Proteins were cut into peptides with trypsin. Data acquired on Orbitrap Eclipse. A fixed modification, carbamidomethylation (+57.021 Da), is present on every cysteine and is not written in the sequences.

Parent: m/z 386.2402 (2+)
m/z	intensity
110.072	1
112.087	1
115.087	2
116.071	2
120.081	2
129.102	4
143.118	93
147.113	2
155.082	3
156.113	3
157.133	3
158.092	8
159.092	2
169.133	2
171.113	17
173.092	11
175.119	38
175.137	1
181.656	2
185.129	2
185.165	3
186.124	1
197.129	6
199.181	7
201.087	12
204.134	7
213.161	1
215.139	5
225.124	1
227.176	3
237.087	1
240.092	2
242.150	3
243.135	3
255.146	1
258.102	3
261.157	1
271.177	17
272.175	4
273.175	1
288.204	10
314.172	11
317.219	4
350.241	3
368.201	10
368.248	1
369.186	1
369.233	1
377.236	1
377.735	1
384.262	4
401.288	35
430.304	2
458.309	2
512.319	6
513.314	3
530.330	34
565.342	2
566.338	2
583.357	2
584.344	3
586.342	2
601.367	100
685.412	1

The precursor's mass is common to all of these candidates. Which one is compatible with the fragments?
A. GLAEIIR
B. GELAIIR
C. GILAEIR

A, sequence GLAEIIR.

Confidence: 0.99
Peak identities: 112.087 [imm. R-NH3], 143.118 [a2], 157.133 [int(LA-CO)], 158.092 [y1-NH3], 171.113 [b2], 173.092 [int(AE-CO)], 175.119 [y1], 185.129 [int(LA)], 199.181 [int(II-CO)], 201.087 [int(AE)], 215.139 [int(EI-CO)], 225.124 [int(EI-H2O)], 227.176 [int(II)], 242.150 [b3], 243.135 [int(EI)], 271.177 [y2-NH3], 288.204 [y2], 314.172 [int(LAE)], 377.236 [precursor-H2O++], 384.262 [y3-NH3], 401.288 [y3], 512.319 [y4-H2O], 530.330 [y4], 583.357 [y5-H2O], 584.344 [y5-NH3], 601.367 [y5]